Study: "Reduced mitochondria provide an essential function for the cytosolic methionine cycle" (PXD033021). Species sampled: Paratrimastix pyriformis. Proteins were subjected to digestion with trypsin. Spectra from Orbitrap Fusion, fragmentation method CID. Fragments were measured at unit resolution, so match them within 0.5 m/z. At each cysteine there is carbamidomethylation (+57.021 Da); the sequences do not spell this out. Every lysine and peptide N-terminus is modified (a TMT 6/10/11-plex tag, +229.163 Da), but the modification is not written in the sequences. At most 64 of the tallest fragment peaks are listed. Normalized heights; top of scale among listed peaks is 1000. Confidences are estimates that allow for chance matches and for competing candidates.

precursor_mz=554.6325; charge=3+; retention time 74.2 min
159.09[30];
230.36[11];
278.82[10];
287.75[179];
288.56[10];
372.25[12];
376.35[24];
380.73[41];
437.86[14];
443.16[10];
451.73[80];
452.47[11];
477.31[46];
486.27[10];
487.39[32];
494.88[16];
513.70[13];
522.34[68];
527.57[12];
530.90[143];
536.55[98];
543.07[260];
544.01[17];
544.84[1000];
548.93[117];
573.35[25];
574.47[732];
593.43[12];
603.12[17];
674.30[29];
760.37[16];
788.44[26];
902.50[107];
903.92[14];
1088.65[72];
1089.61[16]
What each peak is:
y1 +K: 376.35
y2 +T: 477.31
y3 +P: 574.47
y3^2: 287.75
y4^2 +W: 380.73
b5: 674.30
b6 +N: 788.44
b7 +N: 902.50
b7^2: 451.73
b8 +W: 1088.65
b8^2: 544.84
p-H2O^3: 548.93
imm. W: 159.09
b8 13C: 1089.61
Interpretation: AACAANNWPTK - very high
Explained intensity: 75%